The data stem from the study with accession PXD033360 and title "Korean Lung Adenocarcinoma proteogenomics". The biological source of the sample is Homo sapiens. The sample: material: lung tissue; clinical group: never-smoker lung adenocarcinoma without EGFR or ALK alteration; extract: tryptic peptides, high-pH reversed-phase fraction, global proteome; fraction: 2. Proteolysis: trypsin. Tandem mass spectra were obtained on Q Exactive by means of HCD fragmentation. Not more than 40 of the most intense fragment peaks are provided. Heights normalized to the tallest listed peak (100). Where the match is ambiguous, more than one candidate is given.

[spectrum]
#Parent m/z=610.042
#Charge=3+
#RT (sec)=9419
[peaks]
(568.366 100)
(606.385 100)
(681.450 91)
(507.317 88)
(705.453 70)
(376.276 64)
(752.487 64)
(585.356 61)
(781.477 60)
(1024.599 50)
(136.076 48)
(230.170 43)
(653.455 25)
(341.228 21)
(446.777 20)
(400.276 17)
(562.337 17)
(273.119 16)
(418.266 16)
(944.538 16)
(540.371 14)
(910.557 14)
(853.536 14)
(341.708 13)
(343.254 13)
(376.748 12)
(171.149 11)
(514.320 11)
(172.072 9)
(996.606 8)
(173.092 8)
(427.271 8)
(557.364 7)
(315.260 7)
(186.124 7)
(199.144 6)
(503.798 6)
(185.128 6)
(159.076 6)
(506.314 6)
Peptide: (tmt)-LGPALATGNVVVMK(tmt) (near certain)
Calculated monoisotopic mass: 1827.1058 Da
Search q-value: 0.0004
Protein: Aldehyde dehydrogenase, mitochondrial (ALDH2, P05091)
Organism: Homo sapiens
Order not shown by the fragments: P3-A4
Ions assigned: [(159.08, "int. TG"), (171.15, "int. VV-CO"), (172.07, "int. GN"), (173.09, "int. AT"), (185.13, "int. AL"), (199.14, "int. VV"), (230.17, "tag ion"), (273.12, "int. TGN"), (315.26, "a1"), (343.25, "b1"), (376.28, "y1"), (400.28, "b2"), (507.32, "y2"), (540.37, "a4"), (568.37, "b4"), (606.39, "y3"), (653.46, "a5"), (681.45, "b5"), (705.45, "y4"), (752.49, "b6"), (853.54, "b7"), (910.56, "b8"), (996.61, "a9"), (1024.60, "b9")]